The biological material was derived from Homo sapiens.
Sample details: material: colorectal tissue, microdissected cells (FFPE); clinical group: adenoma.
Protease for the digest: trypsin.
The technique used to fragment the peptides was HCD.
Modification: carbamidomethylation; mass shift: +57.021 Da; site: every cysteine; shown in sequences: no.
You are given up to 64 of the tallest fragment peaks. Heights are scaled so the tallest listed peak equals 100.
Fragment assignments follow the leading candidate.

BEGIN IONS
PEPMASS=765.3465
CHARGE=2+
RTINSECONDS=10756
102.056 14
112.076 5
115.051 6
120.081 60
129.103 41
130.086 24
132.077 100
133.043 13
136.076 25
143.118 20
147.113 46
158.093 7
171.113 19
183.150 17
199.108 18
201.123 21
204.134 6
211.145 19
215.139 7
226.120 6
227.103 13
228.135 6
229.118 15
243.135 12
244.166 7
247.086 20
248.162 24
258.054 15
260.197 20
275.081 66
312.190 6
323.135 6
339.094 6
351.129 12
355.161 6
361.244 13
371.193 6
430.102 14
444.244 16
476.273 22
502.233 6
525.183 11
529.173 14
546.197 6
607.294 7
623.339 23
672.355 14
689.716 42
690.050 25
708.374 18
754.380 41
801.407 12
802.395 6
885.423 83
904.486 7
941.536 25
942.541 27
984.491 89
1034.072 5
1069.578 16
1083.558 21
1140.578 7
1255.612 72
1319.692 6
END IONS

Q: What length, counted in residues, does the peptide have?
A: 13 residues in total.

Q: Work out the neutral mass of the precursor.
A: 1528.678 Da; that is (m/z − 1.00728) times 2.

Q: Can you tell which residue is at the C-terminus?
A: Lysine (K)

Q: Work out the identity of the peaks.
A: 147.113 [y1 +K] | 248.162 [y2 +T] | 361.244 [y3 +I] | 476.273 [y4 +D] | 623.339 [y5 +F] | 754.380 [y6 +M] | 885.423 [y7 +M] | 984.491 [y8 +V] | 1083.558 [y9 +V] | 1140.578 [y10 +G] | 1255.612 [y11 +N(deam)] | 275.081 [b2 +NC] | 546.197 [b5 +N(deam)GV] | 129.103 [y1-H2O] | 130.086 [y1-NH3] | 258.054 [b2-NH3] | 430.102 [b4-NH3] | 529.173 [b5-NH3] | 247.086 [a2] | 201.123 [DI-CO internal] | 215.139 [IT internal] | 229.118 [DI internal] | 371.193 [N(deam)GVV internal] | 525.183 [MMFD internal] | 120.081 [imm(F)] | 133.043 [imm(C(cam))]

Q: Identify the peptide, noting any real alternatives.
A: NCN(deam)GVVMMFDITK 0.99

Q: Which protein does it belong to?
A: Rab-like protein 6 (RABL6, Q3YEC7), residues 139 to 151.

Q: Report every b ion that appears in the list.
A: b2 and b5.

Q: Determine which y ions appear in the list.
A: y1, y2, y3, y4, y5, y6, y7, y8, y9, y10 and y11.

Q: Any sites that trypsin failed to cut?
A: No missed sites.